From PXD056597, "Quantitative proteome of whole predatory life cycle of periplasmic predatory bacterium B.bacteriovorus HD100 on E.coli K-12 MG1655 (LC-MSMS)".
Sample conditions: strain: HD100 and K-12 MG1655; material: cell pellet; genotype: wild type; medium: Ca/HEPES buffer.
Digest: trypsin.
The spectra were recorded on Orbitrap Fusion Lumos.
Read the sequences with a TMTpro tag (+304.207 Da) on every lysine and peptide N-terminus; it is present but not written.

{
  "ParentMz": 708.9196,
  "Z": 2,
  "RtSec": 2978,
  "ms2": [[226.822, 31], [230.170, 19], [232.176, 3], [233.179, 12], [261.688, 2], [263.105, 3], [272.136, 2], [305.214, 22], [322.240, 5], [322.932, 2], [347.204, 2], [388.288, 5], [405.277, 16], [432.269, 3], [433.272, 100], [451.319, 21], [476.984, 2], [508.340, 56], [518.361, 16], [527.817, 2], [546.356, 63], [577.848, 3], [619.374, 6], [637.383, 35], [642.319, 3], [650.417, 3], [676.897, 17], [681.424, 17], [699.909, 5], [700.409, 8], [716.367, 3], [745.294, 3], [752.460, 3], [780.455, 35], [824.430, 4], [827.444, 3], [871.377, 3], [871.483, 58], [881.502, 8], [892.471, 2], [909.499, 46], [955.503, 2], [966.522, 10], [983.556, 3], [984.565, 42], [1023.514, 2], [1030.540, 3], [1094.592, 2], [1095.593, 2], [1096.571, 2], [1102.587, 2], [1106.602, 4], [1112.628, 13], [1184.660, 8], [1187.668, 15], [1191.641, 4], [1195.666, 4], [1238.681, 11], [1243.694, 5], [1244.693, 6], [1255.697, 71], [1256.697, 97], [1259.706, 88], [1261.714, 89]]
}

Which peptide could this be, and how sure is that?
1. QLYAEGK | 95%

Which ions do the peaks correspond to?
451.319 y1, 508.340 y2, 637.383 y3, 871.483 y5, 984.565 y6, 433.272 b1, 546.356 b2, 780.455 b4, 909.499 b5, 966.522 b6, 619.374 y3-H2O, 892.471 b5-NH3, 405.277 a1, 518.361 a2, 681.424 a3, 752.460 a4, 881.502 a5, 699.909 precursor-H2O++, 700.409 precursor-NH3++, 305.214 tag ion

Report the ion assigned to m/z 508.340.
The m/z 508.340 peak is y2, meaning the last 2 residues (GK), charge 1+.